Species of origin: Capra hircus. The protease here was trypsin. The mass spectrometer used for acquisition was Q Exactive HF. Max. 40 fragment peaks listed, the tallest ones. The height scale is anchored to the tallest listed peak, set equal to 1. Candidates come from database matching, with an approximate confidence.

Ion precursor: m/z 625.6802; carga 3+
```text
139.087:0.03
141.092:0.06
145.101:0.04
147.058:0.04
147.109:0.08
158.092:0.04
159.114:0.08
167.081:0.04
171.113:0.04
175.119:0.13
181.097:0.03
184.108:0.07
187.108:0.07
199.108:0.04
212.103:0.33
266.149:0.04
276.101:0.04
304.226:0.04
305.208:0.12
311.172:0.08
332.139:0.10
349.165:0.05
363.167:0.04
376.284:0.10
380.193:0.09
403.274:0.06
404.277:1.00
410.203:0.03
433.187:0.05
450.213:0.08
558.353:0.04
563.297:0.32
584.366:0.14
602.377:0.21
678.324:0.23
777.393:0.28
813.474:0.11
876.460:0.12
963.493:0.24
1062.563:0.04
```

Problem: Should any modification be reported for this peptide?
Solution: Yes, this peptide has an iTRAQ 8-plex tag on the N-terminus and propionamide on C13.

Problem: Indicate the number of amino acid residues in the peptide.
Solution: Peptide length = 14 residues.

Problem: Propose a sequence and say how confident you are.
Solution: (itraq8)-VPTPNVSVVDLTC(pam)R
Confidence in the match: fairly confident

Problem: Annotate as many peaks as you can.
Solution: y1 +R (175.119), y2 +C(pam) (349.165), y3 +T (450.213), y4 +L (563.297), y5 +D (678.324), y6 +V (777.393), y7 +V (876.460), y8 +S (963.493), y9 +V (1062.563), b1 +(itraq8)-V (404.277), b3 +PT (602.377), b5 +PN (813.474), y1-NH3 (158.092), y2-NH3 (332.139), y3-NH3 (433.187), y6-H2O++ (380.193), b3-H2O (584.366), a1 (376.284), internal VS-CO (159.114), internal PT-CO (171.113), internal PT-H2O (181.097), internal PN-CO (184.108), internal VS (187.108), internal PT (199.108), internal PN (212.103), internal TC(pam) (276.101), internal PNV (311.172), internal PTPN (410.203)

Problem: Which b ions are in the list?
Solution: b1, b3 and b5.

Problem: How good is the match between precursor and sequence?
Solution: The expected m/z is 625.6819, making the error -2.7 ppm.

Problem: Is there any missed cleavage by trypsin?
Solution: There are none.

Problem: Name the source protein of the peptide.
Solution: Glyceraldehyde-3-phosphate dehydrogenase (GAPDH, A0A452FNW6), residues 233 to 246; the same sequence is also encoded elsewhere (other genes: 3).